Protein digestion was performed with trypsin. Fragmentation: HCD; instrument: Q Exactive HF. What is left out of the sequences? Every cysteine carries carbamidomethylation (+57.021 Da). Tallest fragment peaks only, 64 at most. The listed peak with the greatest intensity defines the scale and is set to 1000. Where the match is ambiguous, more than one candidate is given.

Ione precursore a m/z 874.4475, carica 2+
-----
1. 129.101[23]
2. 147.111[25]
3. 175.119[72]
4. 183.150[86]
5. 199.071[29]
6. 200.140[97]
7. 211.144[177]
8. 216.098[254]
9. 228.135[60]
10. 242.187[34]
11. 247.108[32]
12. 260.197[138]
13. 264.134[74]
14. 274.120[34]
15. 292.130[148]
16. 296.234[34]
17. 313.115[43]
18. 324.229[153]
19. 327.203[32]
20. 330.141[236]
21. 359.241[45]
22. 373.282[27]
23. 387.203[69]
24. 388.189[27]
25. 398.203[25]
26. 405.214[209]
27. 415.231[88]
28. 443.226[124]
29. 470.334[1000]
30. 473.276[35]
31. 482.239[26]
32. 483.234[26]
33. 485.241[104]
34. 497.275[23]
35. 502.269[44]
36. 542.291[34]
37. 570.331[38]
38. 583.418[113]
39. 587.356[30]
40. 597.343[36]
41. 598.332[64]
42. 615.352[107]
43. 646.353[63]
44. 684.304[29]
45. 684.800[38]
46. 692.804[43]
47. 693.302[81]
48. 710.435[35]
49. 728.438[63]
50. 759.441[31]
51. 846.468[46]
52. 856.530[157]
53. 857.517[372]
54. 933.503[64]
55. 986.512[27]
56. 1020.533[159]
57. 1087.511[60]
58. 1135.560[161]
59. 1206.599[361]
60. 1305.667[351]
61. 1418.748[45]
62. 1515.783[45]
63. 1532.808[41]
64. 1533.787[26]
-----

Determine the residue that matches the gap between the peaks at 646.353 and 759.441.
The gap equals 113.088 and corresponds to leucine or isoleucine (L/I), which has a residue mass of 113.084.

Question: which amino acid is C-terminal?
Residue: arginine (R).

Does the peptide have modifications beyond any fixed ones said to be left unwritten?
Modifications to report: none.

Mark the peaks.
175.119 y1; 359.241 y3; 646.353 y6; 759.441 y7; 846.468 y8; 933.503 y9; 1020.533 y10; 1135.560 y11; 1206.599 y12; 1305.667 y13; 1418.748 y14; 216.098 b2; 330.141 b3; 443.226 b4; 542.291 b5; 199.071 b2-NH3; 313.115 b3-NH3; 415.231 a4; 327.203 int NIV

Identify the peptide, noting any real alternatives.
- SQNIVADSSSLSAEAIR 99%

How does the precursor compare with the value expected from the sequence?
From the calculated m/z, 874.4447, an error of +3.2 ppm follows.